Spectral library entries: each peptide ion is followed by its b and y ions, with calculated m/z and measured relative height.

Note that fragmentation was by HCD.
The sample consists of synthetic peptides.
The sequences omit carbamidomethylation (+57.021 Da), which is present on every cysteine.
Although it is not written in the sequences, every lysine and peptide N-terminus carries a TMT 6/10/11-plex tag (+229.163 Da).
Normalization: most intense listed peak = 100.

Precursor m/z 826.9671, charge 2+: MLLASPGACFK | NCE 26
pico m/z 361.211, int. 24.0 "b1"; pico m/z 376.276, int. 17.0 "y1"; pico m/z 454.747, int. 5.0 "y6^2+"; pico m/z 474.295, int. 39.0 "b2"; pico m/z 523.344, int. 9.0 "y2"; pico m/z 587.379, int. 57.0 "b3";
pico m/z 646.865, int. 4.0 "y10^2+"; pico m/z 658.416, int. 51.0 "b4"; pico m/z 683.375, int. 12.0 "y3"; pico m/z 745.448, int. 89.0 "b5"; pico m/z 754.412, int. 4.0 "y4"; pico m/z 811.433, int. 8.0 "y5";
pico m/z 908.486, int. 100.0 "y6"; pico m/z 970.559, int. 7.0 "b8"; pico m/z 995.518, int. 51.0 "y7"; pico m/z 1066.555, int. 50.0 "y8"; pico m/z 1130.590, int. 7.0 "b9"; pico m/z 1179.639, int. 27.0 "y9";
pico m/z 1277.658, int. 4.0 "b10"; pico m/z 1292.723, int. 18.0 "y10"

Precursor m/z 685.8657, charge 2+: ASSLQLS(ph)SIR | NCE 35
pico m/z 175.119, int. 100.0 "y1"; pico m/z 288.203, int. 14.0 "y2"; pico m/z 301.207, int. 57.0 "b1"; pico m/z 375.235, int. 27.0 "y3"; pico m/z 388.239, int. 24.0 "b2"; pico m/z 475.271, int. 46.0 "b3";
pico m/z 588.355, int. 64.0 "b4"; pico m/z 716.414, int. 84.0 "b5"; pico m/z 829.498, int. 13.0 "b6"

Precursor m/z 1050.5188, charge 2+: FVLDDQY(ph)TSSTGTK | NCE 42
pico m/z 376.276, int. 27.0 "y1"; pico m/z 377.239, int. 100.0 "b1"; pico m/z 476.307, int. 51.0 "b2"; pico m/z 477.323, int. 22.0 "y2"; pico m/z 534.345, int. 21.0 "y3"; pico m/z 589.391, int. 16.0 "b3";
pico m/z 635.393, int. 13.0 "y4"; pico m/z 704.418, int. 28.0 "b4"; pico m/z 722.425, int. 10.0 "y5"; pico m/z 809.457, int. 8.0 "y6"; pico m/z 819.445, int. 25.0 "b5"; pico m/z 910.504, int. 6.0 "y7";
pico m/z 947.504, int. 5.0 "b6"

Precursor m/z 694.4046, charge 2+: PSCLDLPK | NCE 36
pico m/z 376.276, int. 22.0 "y1"; pico m/z 414.255, int. 8.0 "b2"; pico m/z 473.328, int. 76.0 "y2"; pico m/z 574.286, int. 12.0 "b3"; pico m/z 586.413, int. 51.0 "y3"; pico m/z 687.370, int. 8.0 "b4";
pico m/z 701.440, int. 11.0 "y4"; pico m/z 802.397, int. 100.0 "b5"; pico m/z 814.524, int. 6.0 "y5"; pico m/z 915.481, int. 32.0 "b6"; pico m/z 974.554, int. 5.0 "y6"; pico m/z 1012.534, int. 2.0 "b7";
pico m/z 1061.586, int. 5.0 "y7"

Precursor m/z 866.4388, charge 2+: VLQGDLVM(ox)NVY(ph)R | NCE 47
pico m/z 175.119, int. 59.0 "y1"; pico m/z 329.239, int. 100.0 "b1"; pico m/z 418.149, int. 15.0 "y2"; pico m/z 442.323, int. 45.0 "b2"; pico m/z 517.217, int. 7.0 "y3"; pico m/z 570.381, int. 20.0 "b3";
pico m/z 627.403, int. 8.0 "b4"; pico m/z 631.260, int. 10.0 "y4"; pico m/z 742.430, int. 87.0 "b5"; pico m/z 855.514, int. 23.0 "b6"; pico m/z 954.582, int. 7.0 "b7"